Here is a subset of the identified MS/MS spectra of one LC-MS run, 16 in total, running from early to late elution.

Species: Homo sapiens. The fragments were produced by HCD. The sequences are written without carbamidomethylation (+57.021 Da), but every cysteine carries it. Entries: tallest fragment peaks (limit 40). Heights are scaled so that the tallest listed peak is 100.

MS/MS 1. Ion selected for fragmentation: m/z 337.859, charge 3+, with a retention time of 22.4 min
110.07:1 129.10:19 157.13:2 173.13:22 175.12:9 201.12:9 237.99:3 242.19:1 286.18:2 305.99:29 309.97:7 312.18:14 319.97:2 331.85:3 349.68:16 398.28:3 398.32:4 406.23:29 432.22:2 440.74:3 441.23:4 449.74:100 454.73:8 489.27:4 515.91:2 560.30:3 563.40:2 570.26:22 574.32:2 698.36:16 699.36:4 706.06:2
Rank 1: LSLKEEHR
Match confidence: 0.99
Bond coverage: 6 of 7
Peak annotations: 110.07 is immonium H | 173.13 is a2 | 175.12 is y1 | 201.12 is b2 | 242.19 is int LK | 312.18 is y2 | 331.85 is parent-18(3+) | 349.68 is y5(2+) | 406.23 is y6(2+) | 440.74 is y7-18(2+) | 441.23 is y7-17(2+) | 449.74 is y7(2+) | 570.26 is y4 | 698.36 is y5

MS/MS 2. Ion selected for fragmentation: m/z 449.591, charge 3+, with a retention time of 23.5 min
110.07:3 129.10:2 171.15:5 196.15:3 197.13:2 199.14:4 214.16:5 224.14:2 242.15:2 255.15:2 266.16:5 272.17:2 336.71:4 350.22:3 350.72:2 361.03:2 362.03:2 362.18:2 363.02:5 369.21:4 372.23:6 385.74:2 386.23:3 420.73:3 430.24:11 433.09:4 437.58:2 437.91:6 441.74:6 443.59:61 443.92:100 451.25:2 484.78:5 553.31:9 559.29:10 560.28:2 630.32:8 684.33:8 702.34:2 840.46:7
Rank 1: QLHKPLAEGTPR
Match confidence: 0.99
Bond coverage: 7 of 11
Peak annotations: 110.07 is immonium H | 214.16 is a2 | 224.14 is b2-18 | 242.15 is b2 | 255.15 is y2-17 | 266.16 is int HK | 272.17 is y2 | 350.22 is b6-18(2+) | 362.18 is b3-17 | 369.21 is y10(3+) | 385.74 is b7-18(2+) | 386.23 is b7-17(2+) | 420.73 is y8(2+) | 430.24 is y4 | 443.59 is parent-18(3+) | 443.92 is parent-17(3+) | 484.78 is y9(2+) | 553.31 is y10(2+) | 559.29 is y5 | 630.32 is y6 | 840.46 is y8

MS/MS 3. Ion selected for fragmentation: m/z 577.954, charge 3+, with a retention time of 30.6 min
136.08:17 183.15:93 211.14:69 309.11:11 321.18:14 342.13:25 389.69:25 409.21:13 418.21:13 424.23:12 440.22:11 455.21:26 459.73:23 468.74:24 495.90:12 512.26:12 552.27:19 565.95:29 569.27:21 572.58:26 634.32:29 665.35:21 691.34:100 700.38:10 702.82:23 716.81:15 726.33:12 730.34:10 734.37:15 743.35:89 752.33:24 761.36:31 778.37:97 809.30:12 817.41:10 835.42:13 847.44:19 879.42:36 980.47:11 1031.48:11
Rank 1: PIPEDLSTTSGGQQSSK
Match confidence: 0.99
Bond coverage: 9 of 16
Peak annotations: 183.15 is a2 | 211.14 is b2 | 321.18 is y3 | 342.13 is int PED | 389.69 is y8(2+) | 440.22 is y9(2+) | 455.21 is int IPED | 552.27 is b5 | 634.32 is y6 | 665.35 is b6 | 691.34 is y7 | 734.37 is b7-18 | 761.36 is y15(2+) | 778.37 is y8 | 835.42 is b8-18 | 879.42 is y9 | 980.47 is y10

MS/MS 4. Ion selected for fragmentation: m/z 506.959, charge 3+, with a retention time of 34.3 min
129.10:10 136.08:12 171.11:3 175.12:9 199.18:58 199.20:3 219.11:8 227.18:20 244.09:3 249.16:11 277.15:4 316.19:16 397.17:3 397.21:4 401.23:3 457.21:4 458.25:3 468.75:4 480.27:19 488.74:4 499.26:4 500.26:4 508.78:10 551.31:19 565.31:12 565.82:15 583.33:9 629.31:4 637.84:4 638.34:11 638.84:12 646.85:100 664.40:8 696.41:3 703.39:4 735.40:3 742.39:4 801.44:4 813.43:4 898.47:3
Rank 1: LIYLTNHIAPHAR
Match confidence: 0.99
Bond coverage: 10 of 12
Peak annotations: 136.08 is immonium Y | 175.12 is y1 | 199.18 is a2 | 227.18 is b2 | 249.16 is int IY-28 | 277.15 is int IY | 401.23 is y7(2+) | 458.25 is y8(2+) | 480.27 is y4 | 500.26 is y9-17(2+) | 508.78 is y9(2+) | 551.31 is y5 | 565.31 is y10(2+) | 565.82 is y10(2+)+i | 637.84 is y11-18(2+) | 638.34 is y11-17(2+) | 638.84 is y11-17(2+)+i | 646.85 is y11(2+) | 664.40 is y6 | 703.39 is y12(2+) | 801.44 is y7 | 898.47 is y8-17

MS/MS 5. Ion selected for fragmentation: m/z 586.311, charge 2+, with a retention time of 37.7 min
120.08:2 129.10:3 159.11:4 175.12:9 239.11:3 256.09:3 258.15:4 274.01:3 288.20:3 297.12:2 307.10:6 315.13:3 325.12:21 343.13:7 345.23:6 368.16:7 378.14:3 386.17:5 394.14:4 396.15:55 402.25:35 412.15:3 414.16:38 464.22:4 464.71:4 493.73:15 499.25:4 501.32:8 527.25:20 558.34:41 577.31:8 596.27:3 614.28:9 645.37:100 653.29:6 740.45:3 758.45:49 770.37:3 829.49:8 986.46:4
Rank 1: (-17.03)-QGSSALSGVGGIR
Match confidence: 0.99
Bond coverage: 10 of 12
Peak annotations: 175.12 is y1 | 256.09 is b3 | 258.15 is int LSG | 288.20 is y2 | 315.13 is a4 | 325.12 is b4-18 | 343.13 is b4 | 345.23 is y3 | 386.17 is a5 | 396.15 is b5-18 | 402.25 is y4 | 414.16 is b5 | 499.25 is a6 | 501.32 is y5 | 527.25 is b6 | 558.34 is y6 | 577.31 is parent-18(2+) | 596.27 is b7-18 | 614.28 is b7 | 645.37 is y7 | 653.29 is b8-18 | 740.45 is y8-18 | 758.45 is y8 | 770.37 is b9 | 829.49 is y9

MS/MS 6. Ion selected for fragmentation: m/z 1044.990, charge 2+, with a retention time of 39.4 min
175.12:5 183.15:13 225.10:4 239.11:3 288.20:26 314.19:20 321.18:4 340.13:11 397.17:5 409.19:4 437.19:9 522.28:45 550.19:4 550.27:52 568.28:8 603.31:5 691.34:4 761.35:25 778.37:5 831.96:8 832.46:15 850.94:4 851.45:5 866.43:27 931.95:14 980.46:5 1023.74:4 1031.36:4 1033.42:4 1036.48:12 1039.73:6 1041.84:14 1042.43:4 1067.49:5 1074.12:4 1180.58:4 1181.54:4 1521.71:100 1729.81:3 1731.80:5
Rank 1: EPMPIPEDLSTTSGGQQSSK
Match confidence: 0.90
Bond coverage: 9 of 19
Peak annotations: 321.18 is y3 | 340.13 is b3-18 | 437.19 is b4-18 | 550.27 is b5-18 | 568.28 is b5 | 691.34 is y7 | 761.35 is y15(2+) | 778.37 is y8 | 866.43 is y17(2+) | 931.95 is y18(2+) | 980.46 is y10 | 1036.48 is parent-17(2+) | 1067.49 is y11 | 1180.58 is y12 | 1521.71 is y15

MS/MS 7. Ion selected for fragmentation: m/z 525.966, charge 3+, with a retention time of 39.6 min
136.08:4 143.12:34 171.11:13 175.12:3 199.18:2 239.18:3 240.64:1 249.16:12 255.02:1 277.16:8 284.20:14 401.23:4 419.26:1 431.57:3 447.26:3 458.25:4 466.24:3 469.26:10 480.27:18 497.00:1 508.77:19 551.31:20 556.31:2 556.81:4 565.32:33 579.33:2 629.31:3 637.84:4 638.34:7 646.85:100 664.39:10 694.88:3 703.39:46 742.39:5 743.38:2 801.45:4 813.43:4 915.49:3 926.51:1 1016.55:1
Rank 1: GLIYLTNHIAPHAR
Match confidence: 0.99
Bond coverage: 10 of 13
Peak annotations: 136.08 is immonium Y | 143.12 is a2 | 171.11 is b2 | 175.12 is y1 | 240.64 is y4(2+) | 249.16 is int IY-28 | 277.16 is int IY | 284.20 is b3 | 401.23 is y7(2+) | 419.26 is a4 | 431.57 is y11(3+) | 447.26 is b4 | 458.25 is y8(2+) | 466.24 is int LTNH | 469.26 is y12(3+) | 480.27 is y4 | 508.77 is y9(2+) | 551.31 is y5 | 556.31 is y10-18(2+) | 565.32 is y10(2+) | 637.84 is y11-18(2+) | 638.34 is y11-17(2+) | 646.85 is y11(2+) | 664.39 is y6 | 694.88 is y12-17(2+) | 703.39 is y12(2+) | 801.45 is y7 | 915.49 is y8

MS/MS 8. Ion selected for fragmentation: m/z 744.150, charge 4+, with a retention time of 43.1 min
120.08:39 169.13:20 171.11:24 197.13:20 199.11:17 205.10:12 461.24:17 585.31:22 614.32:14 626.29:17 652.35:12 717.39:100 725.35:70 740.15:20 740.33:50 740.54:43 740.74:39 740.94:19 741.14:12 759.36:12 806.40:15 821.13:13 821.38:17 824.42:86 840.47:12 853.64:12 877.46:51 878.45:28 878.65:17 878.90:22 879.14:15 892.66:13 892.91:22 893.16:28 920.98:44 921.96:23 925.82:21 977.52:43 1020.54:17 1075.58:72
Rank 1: TPPGGSEVVPVISPM(+15.99)YQLHKPLAEGTPR
Match confidence: 0.90
Bond coverage: 6 of 27
Peak annotations: 169.13 is int VP-28 | 171.11 is a2 | 197.13 is int VP | 199.11 is b2 | 585.31 is y15(3+) | 614.32 is y16(3+) | 717.39 is y19(3+) | 725.35 is b8 | 806.40 is b9-18 | 824.42 is b9 | 877.46 is y15(2+) | 920.98 is y16(2+) | 925.82 is y26(3+) | 977.52 is y17(2+) | 1020.54 is b11 | 1075.58 is y19(2+)

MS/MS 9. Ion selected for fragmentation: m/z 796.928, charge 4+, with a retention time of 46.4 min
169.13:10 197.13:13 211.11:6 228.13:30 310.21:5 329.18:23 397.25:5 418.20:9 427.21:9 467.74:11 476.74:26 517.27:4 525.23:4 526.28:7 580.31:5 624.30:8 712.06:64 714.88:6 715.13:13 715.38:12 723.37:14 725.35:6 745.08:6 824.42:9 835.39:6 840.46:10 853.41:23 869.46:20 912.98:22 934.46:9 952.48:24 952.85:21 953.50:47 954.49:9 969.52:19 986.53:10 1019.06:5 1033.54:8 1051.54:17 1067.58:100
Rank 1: VQTPPGGSEVVPVISPMYQLHKPLAEGTPR
Match confidence: 0.90
Bond coverage: 11 of 29
Peak annotations: 169.13 is int VP-28 | 197.13 is int VP | 211.11 is b2-17 | 228.13 is b2 | 310.21 is int PVI | 329.18 is b3 | 397.25 is int PVIS | 525.23 is int PPGGSE | 580.31 is b6 | 712.06 is y19(3+) | 714.88 is y27(4+) | 715.13 is y27(4+)+i | 715.38 is y27(4+)+2i | 745.08 is y20(3+) | 835.39 is b9-18 | 840.46 is y8 | 853.41 is b9 | 869.46 is y15(2+) | 912.98 is y16(2+) | 934.46 is b10-18 | 952.48 is b10 | 952.85 is y27(3+) | 969.52 is y17(2+) | 986.53 is y28(3+) | 1019.06 is y18(2+) | 1033.54 is b11-18 | 1051.54 is b11 | 1067.58 is y19(2+)

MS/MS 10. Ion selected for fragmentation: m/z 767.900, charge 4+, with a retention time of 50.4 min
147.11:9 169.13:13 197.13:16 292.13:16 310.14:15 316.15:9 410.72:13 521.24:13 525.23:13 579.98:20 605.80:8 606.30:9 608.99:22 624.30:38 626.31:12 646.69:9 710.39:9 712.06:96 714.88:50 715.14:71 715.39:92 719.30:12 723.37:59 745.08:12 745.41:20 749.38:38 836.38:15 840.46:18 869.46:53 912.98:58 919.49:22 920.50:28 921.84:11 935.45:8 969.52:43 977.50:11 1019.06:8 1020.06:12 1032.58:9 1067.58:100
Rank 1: (-17.03)-QTPPGGSEVVPVISPMYQLHKPLAEGTPR
Match confidence: 0.90
Bond coverage: 10 of 28
Peak annotations: 169.13 is int VP-28 | 197.13 is int VP | 292.13 is b3-18 | 310.14 is b3 | 316.15 is int SEV | 521.24 is b6 | 525.23 is int PPGGSE | 579.98 is y15(3+) | 608.99 is y16(3+) | 646.69 is y17(3+) | 712.06 is y19(3+) | 714.88 is y27(4+) | 715.14 is y27(4+)+i | 715.39 is y27(4+)+2i | 719.30 is b8-18 | 745.08 is y20(3+) | 745.41 is y20(3+)+i | 836.38 is b9 | 840.46 is y8 | 869.46 is y15(2+) | 912.98 is y16(2+) | 920.50 is y26(3+) | 935.45 is b10 | 969.52 is y17(2+) | 1019.06 is y18(2+) | 1067.58 is y19(2+)

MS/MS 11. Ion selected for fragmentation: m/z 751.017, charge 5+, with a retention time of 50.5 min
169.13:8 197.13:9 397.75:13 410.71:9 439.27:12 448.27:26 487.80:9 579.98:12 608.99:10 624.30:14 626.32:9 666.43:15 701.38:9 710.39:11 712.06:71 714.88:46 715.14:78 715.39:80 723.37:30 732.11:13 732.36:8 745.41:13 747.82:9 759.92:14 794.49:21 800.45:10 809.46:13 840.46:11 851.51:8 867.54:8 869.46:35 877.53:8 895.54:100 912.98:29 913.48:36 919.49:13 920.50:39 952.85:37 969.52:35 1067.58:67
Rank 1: SLRPLVQTPPGGSEVVPVISPMYQLHKPLAEGTPR
Match confidence: 0.90
Bond coverage: 11 of 34
Peak annotations: 169.13 is int VP-28 | 197.13 is int VP | 397.75 is b7(2+) | 439.27 is b8-18(2+) | 448.27 is b8(2+) | 487.80 is b9-18(2+) | 579.98 is y15(3+) | 608.99 is y16(3+) | 666.43 is b6 | 701.38 is b14-18(2+) | 710.39 is b14(2+) | 712.06 is y19(3+) | 759.92 is b15(2+) | 794.49 is b7 | 800.45 is b16-18(2+) | 809.46 is b16(2+) | 840.46 is y8 | 867.54 is a8 | 869.46 is y15(2+) | 877.53 is b8-18 | 895.54 is b8 | 912.98 is y16(2+) | 913.48 is y16(2+)+i | 920.50 is y26(3+) | 952.85 is y27(3+) | 969.52 is y17(2+) | 1067.58 is y19(2+)

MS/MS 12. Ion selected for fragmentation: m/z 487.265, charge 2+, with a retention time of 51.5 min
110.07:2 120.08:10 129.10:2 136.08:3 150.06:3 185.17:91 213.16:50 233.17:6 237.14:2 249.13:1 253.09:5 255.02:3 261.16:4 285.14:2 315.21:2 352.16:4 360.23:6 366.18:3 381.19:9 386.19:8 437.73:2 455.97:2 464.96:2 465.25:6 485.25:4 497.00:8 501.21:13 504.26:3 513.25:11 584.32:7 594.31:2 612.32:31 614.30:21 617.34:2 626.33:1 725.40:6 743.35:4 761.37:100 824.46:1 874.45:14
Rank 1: VLFLDHVM
Match confidence: 0.99
Bond coverage: 7 of 7
Peak annotations: 110.07 is immonium H | 120.08 is immonium F | 150.06 is y1 | 185.17 is a2 | 213.16 is b2 | 233.17 is int LF-28 | 237.14 is int HV | 249.13 is y2 | 253.09 is int DH | 261.16 is int LF | 352.16 is int DHV | 360.23 is b3 | 366.18 is int LDH | 381.19 is y6(2+) | 386.19 is y3 | 437.73 is y7(2+) | 465.25 is int LDHV | 501.21 is y4 | 513.25 is int FLDH | 614.30 is y5 | 725.40 is b6 | 743.35 is y6-18 | 761.37 is y6 | 824.46 is b7 | 874.45 is y7

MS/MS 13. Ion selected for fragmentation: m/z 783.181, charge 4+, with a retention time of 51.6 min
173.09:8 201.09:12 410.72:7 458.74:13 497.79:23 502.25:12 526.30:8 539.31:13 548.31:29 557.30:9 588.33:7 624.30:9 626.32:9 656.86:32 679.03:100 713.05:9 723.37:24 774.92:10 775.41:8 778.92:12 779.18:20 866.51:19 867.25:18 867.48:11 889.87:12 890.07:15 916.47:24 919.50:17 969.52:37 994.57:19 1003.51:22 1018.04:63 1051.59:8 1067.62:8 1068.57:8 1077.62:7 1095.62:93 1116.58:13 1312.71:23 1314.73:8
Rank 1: AESLRPLVQTPPGGSEVVPVISPMYQLHK
Match confidence: 0.90
Bond coverage: 10 of 28
Peak annotations: 173.09 is a2 | 201.09 is b2 | 458.74 is y7(2+) | 497.79 is b9(2+) | 502.25 is y8(2+) | 539.31 is b10-18(2+) | 548.31 is b10(2+) | 557.30 is b5 | 588.33 is b11-17(2+) | 656.86 is y11(2+) | 679.03 is y19(3+) | 778.92 is parent-17(4+) | 779.18 is parent-17(4+)+i | 866.51 is b8 | 916.47 is y7 | 969.52 is y18(2+) | 994.57 is b9 | 1003.51 is y8 | 1018.04 is y19(2+) | 1067.62 is a10 | 1068.57 is y20(2+) | 1095.62 is b10 | 1116.58 is y9 | 1312.71 is y11

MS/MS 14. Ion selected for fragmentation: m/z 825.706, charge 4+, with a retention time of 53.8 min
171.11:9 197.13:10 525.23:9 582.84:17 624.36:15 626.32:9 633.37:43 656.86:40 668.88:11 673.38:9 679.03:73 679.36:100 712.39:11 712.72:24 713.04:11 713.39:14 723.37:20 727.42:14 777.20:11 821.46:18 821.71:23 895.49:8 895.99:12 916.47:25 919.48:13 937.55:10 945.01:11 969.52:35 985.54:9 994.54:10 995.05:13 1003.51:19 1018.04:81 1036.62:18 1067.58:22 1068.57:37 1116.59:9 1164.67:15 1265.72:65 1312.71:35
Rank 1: LGAESLRPLVQTPPGGSEVVPVISPMYQLHK
Match confidence: 0.90
Bond coverage: 12 of 30
Peak annotations: 171.11 is b2 | 197.13 is int VP | 525.23 is int PPGGSE | 582.84 is b11(2+) | 624.36 is b12-18(2+) | 633.37 is b12(2+) | 656.86 is y11(2+) | 673.38 is b13-17(2+) | 679.03 is y19(3+) | 679.36 is y19(3+)+i | 712.72 is y20(3+) | 727.42 is b7 | 916.47 is y7 | 937.55 is b9 | 945.01 is b19(2+) | 969.52 is y18(2+) | 985.54 is b20-18(2+) | 994.54 is b20(2+) | 995.05 is b20(2+)+i | 1003.51 is y8 | 1018.04 is y19(2+) | 1036.62 is b10 | 1068.57 is y20(2+) | 1116.59 is y9 | 1164.67 is b11 | 1265.72 is b12 | 1312.71 is y11

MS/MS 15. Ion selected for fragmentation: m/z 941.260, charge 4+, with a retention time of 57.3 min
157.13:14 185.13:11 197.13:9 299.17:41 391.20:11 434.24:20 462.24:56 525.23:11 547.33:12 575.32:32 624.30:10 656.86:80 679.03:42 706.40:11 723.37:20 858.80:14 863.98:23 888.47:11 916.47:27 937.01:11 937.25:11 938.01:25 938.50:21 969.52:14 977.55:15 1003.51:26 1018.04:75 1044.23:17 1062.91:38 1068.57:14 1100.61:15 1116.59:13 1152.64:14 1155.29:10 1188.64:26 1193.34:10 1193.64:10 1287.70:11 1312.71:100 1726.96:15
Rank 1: AINYLGAESLRPLVQTPPGGSEVVPVISPMYQLHK at M+1
Match confidence: 0.85
Bond coverage: 13 of 34
Peak annotations: 157.13 is a2 | 185.13 is b2 | 197.13 is int VP | 299.17 is b3 | 391.20 is int INY | 434.24 is a4 | 462.24 is b4 | 525.23 is int PPGGSE | 547.33 is a5 | 575.32 is b5 | 656.86 is y11(2+) | 679.03 is y19(3+) | 706.40 is y12(2+) | 863.98 is b16(2+) | 916.47 is y7 | 969.52 is y18(2+) | 1003.51 is y8 | 1062.91 is y30(3+) | 1068.57 is y20(2+) | 1100.61 is y31(3+) | 1116.59 is y9 | 1188.64 is b11 | 1312.71 is y11 | 1726.96 is b16

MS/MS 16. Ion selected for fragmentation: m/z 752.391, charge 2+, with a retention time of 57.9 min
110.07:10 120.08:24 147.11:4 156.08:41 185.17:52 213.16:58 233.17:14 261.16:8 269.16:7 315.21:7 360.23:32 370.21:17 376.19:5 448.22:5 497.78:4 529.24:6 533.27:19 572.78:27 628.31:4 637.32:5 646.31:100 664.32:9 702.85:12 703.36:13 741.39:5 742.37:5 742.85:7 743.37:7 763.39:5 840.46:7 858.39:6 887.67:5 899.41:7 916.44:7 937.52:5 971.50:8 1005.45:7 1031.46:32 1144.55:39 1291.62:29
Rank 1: VLFLDH(+15.99)VMYTIH
Match confidence: 0.95
Bond coverage: 11 of 11
Peak annotations: 110.07 is immonium H | 120.08 is immonium F | 156.08 is y1 | 185.17 is a2 | 213.16 is b2 | 233.17 is int LF-28 | 261.16 is int LF | 269.16 is y2 | 360.23 is b3 | 370.21 is y3 | 376.19 is int FLD | 529.24 is int FLDH(+15.99) | 533.27 is y4 | 572.78 is y9(2+) | 646.31 is y10(2+) | 664.32 is y5 | 702.85 is y11(2+) | 703.36 is y11(2+)+i | 741.39 is b6 | 763.39 is y6 | 840.46 is b7 | 916.44 is y7 | 971.50 is b8 | 1031.46 is y8 | 1144.55 is y9 | 1291.62 is y10